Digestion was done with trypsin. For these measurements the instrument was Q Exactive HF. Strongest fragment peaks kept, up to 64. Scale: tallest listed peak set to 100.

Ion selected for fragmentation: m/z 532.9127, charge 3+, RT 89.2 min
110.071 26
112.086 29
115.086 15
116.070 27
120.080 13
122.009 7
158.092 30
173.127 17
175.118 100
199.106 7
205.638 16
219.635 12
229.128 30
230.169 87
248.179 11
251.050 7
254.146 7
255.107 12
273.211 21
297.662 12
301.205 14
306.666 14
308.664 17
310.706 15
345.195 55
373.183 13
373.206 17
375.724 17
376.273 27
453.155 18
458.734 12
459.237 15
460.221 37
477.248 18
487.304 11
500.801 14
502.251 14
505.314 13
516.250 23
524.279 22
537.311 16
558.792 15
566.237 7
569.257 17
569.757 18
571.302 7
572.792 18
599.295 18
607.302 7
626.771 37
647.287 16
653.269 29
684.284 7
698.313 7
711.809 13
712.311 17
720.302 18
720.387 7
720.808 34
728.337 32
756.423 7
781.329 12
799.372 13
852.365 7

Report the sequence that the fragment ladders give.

The precursor ion (m/z 532.9127, charge 3+) has a neutral mass of 1595.716 Da.

Reading the y ions from the C-terminus, with water plus a proton (19.018) as the start:
y1 175.118: +156.100 = R
y3 453.155: +278.037 = possibly C(+45.99) + E
y4 566.237: +113.082 = L/I
y5 653.269: +87.032 = S
y6 781.329: +128.060 = Q
y7 852.365: +71.036 = A
From the final y ion to the full peptide (MH+): 744.36 = a gap, left open

From a start of one proton (1.007), the b ions read from the N-terminal end:
b1 345.195: +344.188 = D with the terminal +229.16
b2 460.221: +115.026 = D

Given the precursor mass, the b ion at 460.221 and the y ion at 852.365 break bonds that are 285.14 apart: possibly E + R, or V + W

So far the sequence reads [TMT6plex]-DD[285.14 Da]AQSL[278.037 Da]R, with masses in place of the unread parts. Read L as L or I.

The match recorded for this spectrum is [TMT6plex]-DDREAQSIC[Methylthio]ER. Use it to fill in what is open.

RE weighs 285.144, for the gap of 285.14.
C[Methylthio]E weighs 278.039, for the gap of 278.037.
Its calculated mass is 1595.723 Da, and the precursor gives 1595.716.

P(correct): 99%
Fragment annotation: R-NH3 immonium = 112.086, y1-NH3 = 158.092, y1 = 175.118, cleaved tag = 230.169, b3^2 = 308.664, b1 = 345.195, b4^2 = 373.183, y3 = 453.155, b2 = 460.221, b7^2 = 516.250, y4 = 566.237, y9^2 = 569.257, y9^2+i = 569.757, b8^2 = 572.792, b3-NH3 = 599.295, y10^2 = 626.771, b9^2 = 647.287, y5 = 653.269, b10^2 = 711.809, b10^2+i = 712.311, b4-NH3 = 728.337, y6 = 781.329, b5-NH3 = 799.372, y7 = 852.365